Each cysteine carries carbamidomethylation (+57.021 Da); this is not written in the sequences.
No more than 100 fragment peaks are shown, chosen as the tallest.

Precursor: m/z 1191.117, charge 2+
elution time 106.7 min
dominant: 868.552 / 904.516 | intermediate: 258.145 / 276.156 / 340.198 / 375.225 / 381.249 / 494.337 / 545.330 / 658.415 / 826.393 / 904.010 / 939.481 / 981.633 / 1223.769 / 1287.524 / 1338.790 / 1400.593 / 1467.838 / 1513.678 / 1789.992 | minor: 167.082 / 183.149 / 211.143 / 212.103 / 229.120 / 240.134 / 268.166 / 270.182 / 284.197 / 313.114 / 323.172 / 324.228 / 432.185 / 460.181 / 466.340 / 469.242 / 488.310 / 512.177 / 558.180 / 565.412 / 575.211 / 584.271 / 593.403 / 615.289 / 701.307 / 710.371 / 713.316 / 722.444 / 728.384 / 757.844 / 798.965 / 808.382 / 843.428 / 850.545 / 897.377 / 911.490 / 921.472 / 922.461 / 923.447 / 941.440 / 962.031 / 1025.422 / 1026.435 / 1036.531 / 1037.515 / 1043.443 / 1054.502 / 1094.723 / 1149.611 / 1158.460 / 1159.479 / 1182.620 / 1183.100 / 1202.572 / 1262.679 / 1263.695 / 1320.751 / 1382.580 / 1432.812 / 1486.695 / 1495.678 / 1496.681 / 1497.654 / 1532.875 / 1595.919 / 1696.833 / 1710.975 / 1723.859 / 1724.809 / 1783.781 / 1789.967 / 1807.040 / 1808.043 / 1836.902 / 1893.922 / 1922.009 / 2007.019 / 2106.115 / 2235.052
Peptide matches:
1) (pyro)-QSNFDPNKEDELLPILGLVEK	0.99
Chemical formula: C107H169N25O36
Theoretical neutral mass: 2380.2162 Da
Matched intensity: 70%
Backbone bonds with an ion: 15 of 20
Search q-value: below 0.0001
From protein: aspartyl aminopeptidase (SMACR_08078, A0A8S8ZSI8)
Residues: 214-234
Neutral mass: 2380.219 Da
Residues the ladder does not order: Q1-N3, P6-N7, P14-I15, E20-K21
Peak assignments: 183.149 (LP-CO internal), 211.143 (LP internal), 212.103 (PN internal), 229.120 (VE internal), 258.145 (y2-H2O), 270.182 (GLV internal), 276.156 (y2), 284.197 (ILG internal), 313.114 (b3), 324.228 (LLP internal), 340.198 (PNK internal), 375.225 (y3), 381.249 (PILG internal), 432.185 (a4), 460.181 (b4), 469.242 (PNKE internal), 488.310 (y4), 494.337 (PILGL internal), 545.330 (y5), 558.180 (b5-NH3), 575.211 (b5), 584.271 (PNKED internal), 593.403 (PILGLV internal), 658.415 (y6), 850.545 (y8-H2O), 868.552 (y8), 897.377 (b8-NH3), 904.010 (y16++), 981.633 (y9), 1025.422 (b9-H2O), 1026.435 (b9-NH3), 1043.443 (b9), 1094.723 (y10), 1158.460 (b10), 1182.620 (precursor-NH3++), 1223.769 (y11), 1287.524 (b11), 1338.790 (y12), 1382.580 (b12-H2O), 1400.593 (b12), 1467.838 (y13), 1495.678 (b13-H2O), 1496.681 (b13-NH3), 1513.678 (b13), 1595.919 (y14), 1789.992 (y16-NH3), 1807.040 (y16), 1808.043 (y16 isotope), 1836.902 (b16), 1893.922 (b17), 2007.019 (b18)

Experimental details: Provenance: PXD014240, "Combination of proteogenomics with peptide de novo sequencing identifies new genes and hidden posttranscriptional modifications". The sample analysed here came from Sordaria macrospora. Sample details: strain: R19027 (wild type); genotype: wild type; genome: PRJNA391581; material: mycelium; time: 7 days; medium: BMM liquid medium; method: trypsin digestion, pH 8. Protease: trypsin.